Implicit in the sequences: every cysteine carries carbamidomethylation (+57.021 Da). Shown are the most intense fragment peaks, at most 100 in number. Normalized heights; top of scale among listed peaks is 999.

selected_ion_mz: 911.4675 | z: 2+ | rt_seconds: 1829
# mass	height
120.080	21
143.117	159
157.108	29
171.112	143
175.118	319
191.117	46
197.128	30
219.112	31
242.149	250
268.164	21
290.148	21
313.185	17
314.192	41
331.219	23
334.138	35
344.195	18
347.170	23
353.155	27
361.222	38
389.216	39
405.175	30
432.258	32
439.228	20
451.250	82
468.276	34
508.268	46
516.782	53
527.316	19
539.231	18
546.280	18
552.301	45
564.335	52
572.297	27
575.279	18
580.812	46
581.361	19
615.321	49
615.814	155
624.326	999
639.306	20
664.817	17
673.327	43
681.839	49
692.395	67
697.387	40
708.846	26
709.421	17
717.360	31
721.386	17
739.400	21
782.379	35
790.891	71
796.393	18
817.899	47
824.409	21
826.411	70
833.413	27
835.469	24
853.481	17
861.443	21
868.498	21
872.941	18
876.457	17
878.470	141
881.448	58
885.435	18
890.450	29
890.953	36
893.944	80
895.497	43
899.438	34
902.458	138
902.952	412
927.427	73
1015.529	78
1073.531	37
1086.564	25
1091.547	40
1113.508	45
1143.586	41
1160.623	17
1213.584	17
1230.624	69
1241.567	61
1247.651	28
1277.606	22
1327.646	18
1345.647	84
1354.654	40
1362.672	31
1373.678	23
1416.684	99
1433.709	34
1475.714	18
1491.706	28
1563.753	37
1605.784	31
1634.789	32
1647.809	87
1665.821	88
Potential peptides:
#1 GIAFADSGAHWQLHRR, probability 99%
Formula: C81H120N28O21; Calculated monoisotopic mass: 1820.9183 Da; Precursor mass error: +1.2 ppm; Explained intensity: 82%; Protein match: Steroid 17-alpha-hydroxylase/17,20 lyase (CYP17A1, P05093); Position in protein: 111-126; Organism: Homo sapiens; Stretches of unproven order: G1-I2, A9-H10
What each peak is:
imm(F) 120.080
a2 143.117
y1-H2O 157.108
b2 171.112
y1 175.118
internal AF-CO 191.117
internal AF 219.112
b3 242.149
internal AFA 290.148
y2-NH3 314.192
y2 331.219
internal FAD 334.138
internal SGAH 353.155
a4 361.222
b4 389.216
internal AFAD 405.175
y3-NH3 451.250
y3 468.276
y8++ 552.301
y4-NH3 564.335
y9-NH3++ 572.297
b6 575.279
y9++ 580.812
y4 581.361
y10-H2O++ 615.321
y10-NH3++ 615.814
y10++ 624.326
y11-NH3++ 673.327
y11++ 681.839
y5-NH3 692.395
y12-NH3++ 708.846
y5 709.421
y12++ 717.360
y13-NH3++ 782.379
y13++ 790.891
y14-NH3++ 817.899
b15++ 824.409
y14++ 826.411
y6-NH3 878.470
y6 895.497
a10 899.438
p-H2O++ 902.458
p-NH3++ 902.952
b10 927.427
y7-NH3 1015.529
y8-NH3 1086.564
b11 1113.508
y9-NH3 1143.586
y9 1160.623
y10-NH3 1230.624
b12 1241.567
y10 1247.651
y11-NH3 1345.647
b13 1354.654
y11 1362.672
y12-NH3 1416.684
y12 1433.709
b14 1491.706
y13-NH3 1563.753
y14-NH3 1634.789
b15 1647.809

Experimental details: The sample material stems from Homo sapiens. Sample details: clinical group: histologically normal; time: fetal; material: testis; extract: basic reversed-phase peptide fractionation; method: basic reversed-phase fractionation, LTQ Orbitrap Elite; fraction: 25. Proteolytic enzyme: trypsin. Acquired with HCD fragmentation.